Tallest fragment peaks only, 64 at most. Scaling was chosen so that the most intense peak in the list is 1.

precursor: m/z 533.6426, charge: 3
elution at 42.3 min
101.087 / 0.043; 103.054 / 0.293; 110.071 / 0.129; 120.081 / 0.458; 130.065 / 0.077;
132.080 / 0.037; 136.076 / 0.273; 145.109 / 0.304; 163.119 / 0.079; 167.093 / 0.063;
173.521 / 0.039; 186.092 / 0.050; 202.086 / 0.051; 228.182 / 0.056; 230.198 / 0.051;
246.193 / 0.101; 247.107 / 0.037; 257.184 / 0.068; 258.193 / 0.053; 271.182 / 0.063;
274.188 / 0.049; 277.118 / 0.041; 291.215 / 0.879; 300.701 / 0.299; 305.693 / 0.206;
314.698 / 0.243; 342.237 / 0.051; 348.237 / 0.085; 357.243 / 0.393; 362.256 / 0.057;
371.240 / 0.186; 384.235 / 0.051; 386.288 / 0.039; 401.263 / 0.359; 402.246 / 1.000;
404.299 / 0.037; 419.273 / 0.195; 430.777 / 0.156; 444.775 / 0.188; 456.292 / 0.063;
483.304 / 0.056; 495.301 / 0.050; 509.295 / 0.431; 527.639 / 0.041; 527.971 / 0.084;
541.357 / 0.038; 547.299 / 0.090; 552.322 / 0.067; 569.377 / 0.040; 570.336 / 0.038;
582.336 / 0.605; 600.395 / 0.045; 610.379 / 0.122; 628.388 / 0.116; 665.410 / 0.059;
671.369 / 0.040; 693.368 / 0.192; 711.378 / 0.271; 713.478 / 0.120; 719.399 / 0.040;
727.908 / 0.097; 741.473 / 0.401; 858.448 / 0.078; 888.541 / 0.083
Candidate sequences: unknown
Precursor neutral mass: 1597.906 Da

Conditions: The biological source of the sample is Homo sapiens. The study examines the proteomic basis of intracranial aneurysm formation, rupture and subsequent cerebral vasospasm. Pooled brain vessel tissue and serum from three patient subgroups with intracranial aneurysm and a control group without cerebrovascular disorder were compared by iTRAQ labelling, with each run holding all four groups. Pooled tissue disrupted in liquid nitrogen, lysed in 0.5% SDS/100 mM TEAB, BCA assay; serum pooled and depleted with MARS-14 column; iTRAQ labelling; LC-MS/MS on LTQ Orbitrap. Experimental condition: material: brain vessel tissue; groups in itraq mix: control and three intracranial aneurysm subgroups (pooled). Digestion protease: trypsin. Which instrument and fragmentation? LTQ Orbitrap and HCD.